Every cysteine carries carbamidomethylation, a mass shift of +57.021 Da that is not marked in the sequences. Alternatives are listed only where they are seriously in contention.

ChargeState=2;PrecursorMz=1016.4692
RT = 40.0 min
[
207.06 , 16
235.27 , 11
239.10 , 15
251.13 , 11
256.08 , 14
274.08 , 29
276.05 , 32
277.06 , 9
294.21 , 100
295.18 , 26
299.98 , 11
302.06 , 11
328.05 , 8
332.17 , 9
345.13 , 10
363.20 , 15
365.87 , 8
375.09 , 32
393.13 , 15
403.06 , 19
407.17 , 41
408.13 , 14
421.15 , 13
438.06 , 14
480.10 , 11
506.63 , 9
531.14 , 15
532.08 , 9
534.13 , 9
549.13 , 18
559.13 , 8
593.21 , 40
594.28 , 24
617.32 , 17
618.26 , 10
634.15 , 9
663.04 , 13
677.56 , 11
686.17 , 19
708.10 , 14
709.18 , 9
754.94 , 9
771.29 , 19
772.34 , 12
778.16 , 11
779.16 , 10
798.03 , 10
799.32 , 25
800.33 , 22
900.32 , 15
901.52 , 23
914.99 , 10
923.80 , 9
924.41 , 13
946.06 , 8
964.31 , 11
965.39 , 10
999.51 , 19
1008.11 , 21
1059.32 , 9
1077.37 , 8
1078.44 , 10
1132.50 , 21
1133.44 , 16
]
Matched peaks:
y2 +FK	294.21
y3 +I	407.17
y5 +GE	593.21
y10	1132.50
y11^2 +T	617.32
b3 +ADS	274.08
b4 +F	421.15
b5 +Q	549.13
b7 +LH	799.32
b8 +T	900.32
y2-H2O	276.05
b3-H2O	256.08
b4-H2O	403.06
b5-H2O	531.14
a4	393.13
a7	771.29
y3+i	408.13
y10+i	1133.44
Hits:
- ADSFQLHTSSSYDGEIFK | secure, 99%
Formula: C90H130N22O32; Explained intensity: 44%; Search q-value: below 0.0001; From protein: Fe(3+)-citrate-binding protein YfmC (yfmC, O34348); Species: Bacillus subtilis; Observed mass: 2030.924 Da

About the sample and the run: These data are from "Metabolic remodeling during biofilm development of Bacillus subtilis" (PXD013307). In terms of species, the sample is from Bacillus subtilis subsp. subtilis NCIB 3610 = ATCC 6051 = DSM 10. The sample: strain: NCIB 3610; material: pellicle biofilm cells; time: 32 h. Peptides were generated by digestion with trypsin. Spectra were acquired by HCD fragmentation. Fragment m/z values are accurate only to about 0.5.